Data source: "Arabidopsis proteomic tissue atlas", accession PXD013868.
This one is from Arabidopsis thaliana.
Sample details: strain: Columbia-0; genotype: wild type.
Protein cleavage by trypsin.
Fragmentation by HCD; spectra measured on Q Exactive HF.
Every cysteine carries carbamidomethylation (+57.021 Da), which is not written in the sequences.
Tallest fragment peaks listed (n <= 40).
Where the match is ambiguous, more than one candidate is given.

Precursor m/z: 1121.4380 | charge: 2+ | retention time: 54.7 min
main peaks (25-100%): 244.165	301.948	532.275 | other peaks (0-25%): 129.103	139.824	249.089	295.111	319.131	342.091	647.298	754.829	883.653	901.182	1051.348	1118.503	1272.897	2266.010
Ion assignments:
244.165	y2
532.275	y5
647.298	y6
1118.503	y10
295.111	b2
129.103	y1-H2O
Best match: YMTM[Oxidation]M[Oxidation]DSMTNDELDSSNPK, 0.35; YMTMM[Oxidation]DSM[Oxidation]TNDELDSSNPK, 0.25; YMTM[Oxidation]MDSM[Oxidation]TNDELDSSNPK, 0.20
Neutral mass: 2240.861 Da